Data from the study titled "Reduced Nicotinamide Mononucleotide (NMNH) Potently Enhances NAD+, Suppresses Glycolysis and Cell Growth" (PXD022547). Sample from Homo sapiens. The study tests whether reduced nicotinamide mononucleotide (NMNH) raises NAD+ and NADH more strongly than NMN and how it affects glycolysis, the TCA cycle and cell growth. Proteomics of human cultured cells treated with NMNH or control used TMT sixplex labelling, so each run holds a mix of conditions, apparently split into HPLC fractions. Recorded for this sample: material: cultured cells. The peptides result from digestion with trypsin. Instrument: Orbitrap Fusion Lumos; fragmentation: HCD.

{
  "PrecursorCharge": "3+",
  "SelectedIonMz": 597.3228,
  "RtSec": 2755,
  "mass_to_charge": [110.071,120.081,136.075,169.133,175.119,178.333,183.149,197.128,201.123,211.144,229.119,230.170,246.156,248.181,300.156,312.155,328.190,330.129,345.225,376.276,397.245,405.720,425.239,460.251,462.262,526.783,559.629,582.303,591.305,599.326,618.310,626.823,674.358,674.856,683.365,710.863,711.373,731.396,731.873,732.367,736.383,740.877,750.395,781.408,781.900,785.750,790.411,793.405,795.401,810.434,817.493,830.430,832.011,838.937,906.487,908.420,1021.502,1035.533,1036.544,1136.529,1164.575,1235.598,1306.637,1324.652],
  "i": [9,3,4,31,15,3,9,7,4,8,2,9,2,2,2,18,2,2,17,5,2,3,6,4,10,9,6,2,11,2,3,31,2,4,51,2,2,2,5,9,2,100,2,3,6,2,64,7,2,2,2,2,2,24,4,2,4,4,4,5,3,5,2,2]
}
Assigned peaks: 175.119: y1+ +R; 246.156: y2+ +A; 345.225: y3+ +V; 460.251: y4+ +D; 810.434: y7+ +GHR; 405.720: y7++; 462.262: y8++ +L; 526.783: y9++ +E; 591.305: y10++ +E; 626.823: y11++ +A; 683.365: y12++ +L; 740.877: y13++ +D; 790.411: y14++ +V; 838.937: y15++ +P; 559.629: y15+++; 211.144: b2+ +LP; 425.239: b4+ +VD; 599.326: y5-NH3+; 736.383: y6-NH3+; 793.405: y7-NH3+; 906.487: y8-NH3+; 1035.533: y9-NH3+; 1164.575: y10-NH3+; 582.303: y10-H2O++; 618.310: y11-NH3++; 674.358: y12-H2O++; 674.856: y12-NH3++; 731.873: y13-H2O++; 732.367: y13-NH3++; 781.408: y14-H2O++; 781.900: y14-NH3++; 830.430: y15-NH3++; 183.149: a2+; 397.245: a4+; 169.133: PV-CO internal; 197.128: PV internal; 201.123: DL-CO internal; 229.119: DL internal; 300.156: DLA internal; 312.155: PVD internal; 330.129: AEE internal; 110.071: immonium H; 1036.544: y9-NH3+ iso1
Shortlist:
1. LPVDLAEELGHRDVAR: 0.99
Chemical formula: C77H128N24O25 | Monoisotopic mass: 1788.9482 Da | Cleavages seen: 13 of 15 | Protein: Cyclin-dependent kinase inhibitor 2A (CDKN2A, P42771) | Residues: 113-128 | Observed mass: 1788.947 Da | Residues the ladder does not order: G10-R12